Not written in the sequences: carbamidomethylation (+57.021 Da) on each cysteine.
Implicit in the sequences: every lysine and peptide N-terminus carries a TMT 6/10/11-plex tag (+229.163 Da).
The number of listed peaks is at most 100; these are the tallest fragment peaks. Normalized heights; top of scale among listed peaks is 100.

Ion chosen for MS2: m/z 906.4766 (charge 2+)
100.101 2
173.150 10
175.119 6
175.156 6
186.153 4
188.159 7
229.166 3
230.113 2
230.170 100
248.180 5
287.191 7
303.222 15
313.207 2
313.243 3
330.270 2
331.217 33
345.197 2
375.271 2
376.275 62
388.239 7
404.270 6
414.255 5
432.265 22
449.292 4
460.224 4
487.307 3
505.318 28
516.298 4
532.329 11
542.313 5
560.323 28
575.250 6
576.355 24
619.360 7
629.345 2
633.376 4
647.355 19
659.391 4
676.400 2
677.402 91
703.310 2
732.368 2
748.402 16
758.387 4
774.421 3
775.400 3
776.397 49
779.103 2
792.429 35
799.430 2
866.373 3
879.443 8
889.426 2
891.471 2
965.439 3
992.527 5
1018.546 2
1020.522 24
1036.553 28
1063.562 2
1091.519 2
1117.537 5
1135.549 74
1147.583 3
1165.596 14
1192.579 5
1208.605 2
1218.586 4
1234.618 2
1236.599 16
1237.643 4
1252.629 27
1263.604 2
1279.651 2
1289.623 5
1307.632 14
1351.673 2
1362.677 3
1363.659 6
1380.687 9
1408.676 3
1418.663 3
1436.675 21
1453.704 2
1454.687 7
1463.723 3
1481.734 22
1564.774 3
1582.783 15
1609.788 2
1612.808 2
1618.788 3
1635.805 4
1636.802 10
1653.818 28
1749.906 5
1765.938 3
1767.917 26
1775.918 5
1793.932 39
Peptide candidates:
  TTQSEMLDTAEK	firm, 99%
Modifications: only the fixed ones
Calculated mass: 1810.9388 Da
Matched intensity: 75%
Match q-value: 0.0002
Residues whose order the peaks leave open: M6-L7
Matched peaks:
376.275  y(1)
505.318  y(2)
576.355  y(3)
677.402  y(4)
792.429  y(5)
1036.553  y(7)
1165.596  y(8)
1252.629  y(9)
1380.687  y(10)
1481.734  y(11)
331.217  b(1)
432.265  b(2)
560.323  b(3)
647.355  b(4)
776.397  b(5)
1020.522  b(7)
1135.549  b(8)
1236.599  b(9)
1307.632  b(10)
1436.675  b(11)
487.307  y(2)-H2O
659.391  y(4)-H2O
774.421  y(5)-H2O
775.400  y(5)-NH3
1018.546  y(7)-H2O
1147.583  y(8)-H2O
1234.618  y(9)-H2O
1362.677  y(10)-H2O
1363.659  y(10)-NH3
1463.723  y(11)-H2O
732.368  y(11)-H2O²⁺
414.255  b(2)-H2O
542.313  b(3)-H2O
629.345  b(4)-H2O
758.387  b(5)-H2O
889.426  b(6)-H2O
1117.537  b(8)-H2O
1218.586  b(9)-H2O
1289.623  b(10)-H2O
1418.663  b(11)-H2O
303.222  a(1)
404.270  a(2)
532.329  a(3)
619.360  a(4)
748.402  a(5)
992.527  a(7)
1208.605  a(9)
1408.676  a(11)
230.113  internal-TQ
230.170  intact tag

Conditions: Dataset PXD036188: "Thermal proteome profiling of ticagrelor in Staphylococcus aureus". The sample derives from Staphylococcus aureus. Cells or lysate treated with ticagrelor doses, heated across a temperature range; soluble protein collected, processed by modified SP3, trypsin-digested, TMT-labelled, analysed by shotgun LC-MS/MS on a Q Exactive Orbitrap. Experimental condition: tmt mix: ticagrelor doses and temperatures (2D thermal proteome profiling). Proteolysis: trypsin. The measurements were made on Q Exactive.